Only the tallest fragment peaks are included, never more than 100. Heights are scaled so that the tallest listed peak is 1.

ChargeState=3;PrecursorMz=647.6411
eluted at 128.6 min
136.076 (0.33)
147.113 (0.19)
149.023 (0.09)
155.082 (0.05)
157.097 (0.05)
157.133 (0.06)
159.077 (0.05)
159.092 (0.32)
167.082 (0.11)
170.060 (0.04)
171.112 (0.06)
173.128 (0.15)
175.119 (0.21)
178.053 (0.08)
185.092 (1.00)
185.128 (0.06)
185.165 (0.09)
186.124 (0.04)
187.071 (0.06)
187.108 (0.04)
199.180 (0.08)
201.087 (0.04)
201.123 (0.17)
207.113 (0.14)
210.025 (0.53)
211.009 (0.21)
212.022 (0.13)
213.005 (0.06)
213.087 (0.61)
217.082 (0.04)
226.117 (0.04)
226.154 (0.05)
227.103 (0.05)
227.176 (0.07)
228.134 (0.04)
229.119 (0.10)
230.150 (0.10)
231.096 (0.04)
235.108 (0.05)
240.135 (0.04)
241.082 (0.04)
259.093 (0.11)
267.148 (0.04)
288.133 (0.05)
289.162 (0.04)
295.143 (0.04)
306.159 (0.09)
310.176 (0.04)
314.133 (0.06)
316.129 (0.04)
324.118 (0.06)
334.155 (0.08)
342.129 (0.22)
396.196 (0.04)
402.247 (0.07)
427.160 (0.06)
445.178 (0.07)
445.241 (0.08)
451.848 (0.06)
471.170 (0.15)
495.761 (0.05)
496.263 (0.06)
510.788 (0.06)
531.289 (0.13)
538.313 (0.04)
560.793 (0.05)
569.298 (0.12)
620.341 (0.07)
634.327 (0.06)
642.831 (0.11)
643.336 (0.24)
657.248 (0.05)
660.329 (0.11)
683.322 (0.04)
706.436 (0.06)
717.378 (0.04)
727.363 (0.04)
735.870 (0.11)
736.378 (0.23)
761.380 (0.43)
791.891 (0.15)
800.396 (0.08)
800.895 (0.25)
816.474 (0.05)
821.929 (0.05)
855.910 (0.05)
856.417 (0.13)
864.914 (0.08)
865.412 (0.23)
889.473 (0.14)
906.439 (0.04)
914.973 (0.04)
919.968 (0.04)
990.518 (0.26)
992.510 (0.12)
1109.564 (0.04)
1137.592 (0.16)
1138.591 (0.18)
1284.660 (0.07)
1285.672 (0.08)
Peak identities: immonium W 159.092, y1 175.119, a2 185.092, internal AE 201.087, b2 213.087, internal LN 228.134, internal TK 230.150, internal TE 231.096, internal EE-H2O 241.082, internal EE 259.093, internal FF-CO 267.148, internal EW-CO 288.133, y2 289.162, internal FF 295.143, internal WF-CO 306.159, a3 314.133, internal EW 316.129, b3-H2O 324.118, internal WF 334.155, b3 342.129, y3 402.247, y7²⁺ 445.241, b4 471.170, y8²⁺ 495.761, y8²⁺ 13C 496.263, y4 531.289, y9-NH3²⁺ 560.793, y9²⁺ 569.298, y10-NH3²⁺ 634.327, y10²⁺ 642.831, b5 657.248, y5 660.329, y11-NH3²⁺ 727.363, y11²⁺ 735.870, y6 761.380, y12²⁺ 800.396, y13-H2O²⁺ 855.910, y13²⁺ 864.914, y7 889.473, y8 990.518, y9 1137.592, y9 13C 1138.591, y10 1284.660, y10 13C 1285.672
Rank 1: [+26.0157]-DAEEWFFTKTEELNR - 85% or other - 15%
Calculated mass: 1939.8952 Da
Organism: Homo sapiens
Order taken from the database: D1-A2

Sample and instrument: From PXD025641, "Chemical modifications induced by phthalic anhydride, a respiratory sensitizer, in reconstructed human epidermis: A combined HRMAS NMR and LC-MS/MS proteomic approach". Source species: Homo sapiens. Sample details: material: reconstructed human epidermis. Proteolysis: trypsin. Acquired on Q Exactive HF.